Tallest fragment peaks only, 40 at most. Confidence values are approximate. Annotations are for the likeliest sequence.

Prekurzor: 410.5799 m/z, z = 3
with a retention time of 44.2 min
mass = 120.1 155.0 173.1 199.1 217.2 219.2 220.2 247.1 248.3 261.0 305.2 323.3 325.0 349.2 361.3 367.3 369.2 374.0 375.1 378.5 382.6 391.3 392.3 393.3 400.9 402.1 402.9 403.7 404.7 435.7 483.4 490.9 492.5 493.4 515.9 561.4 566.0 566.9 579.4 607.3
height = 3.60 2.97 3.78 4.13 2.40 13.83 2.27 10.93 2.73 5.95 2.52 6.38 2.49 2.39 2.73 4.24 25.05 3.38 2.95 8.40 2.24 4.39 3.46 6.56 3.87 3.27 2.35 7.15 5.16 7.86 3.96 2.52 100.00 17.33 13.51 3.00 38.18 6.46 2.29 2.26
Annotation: 378.5 (y7(2+)), 492.5 (y9(2+) +LN(deam)), 566.0 (y10(2+) +F), 247.1 (b2 +VF), 219.2 (a2), 120.1 (imm. F)
Candidates, best first:
- VFLN(deam)GNKLPVK 0.75
- VFLNGN(deam)KLPVK 0.15
The site of the modification is ambiguous.
Protein match: DNA topoisomerase 2-alpha (TOP2A, P11388)
Location: 255-265
Measured neutral mass: 1228.718 Da

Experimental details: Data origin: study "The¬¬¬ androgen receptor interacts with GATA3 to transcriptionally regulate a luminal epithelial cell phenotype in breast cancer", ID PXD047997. organism=Homo sapiens. Sample details: material: breast cancer cell line chromatin; extract: chromatin immunoprecipitation (RIME). The protease here was trypsin. Mass spectrometer: LTQ Orbitrap Velos. Fragmentation method: CID. MS2 resolution: low (0.5 m/z tolerance).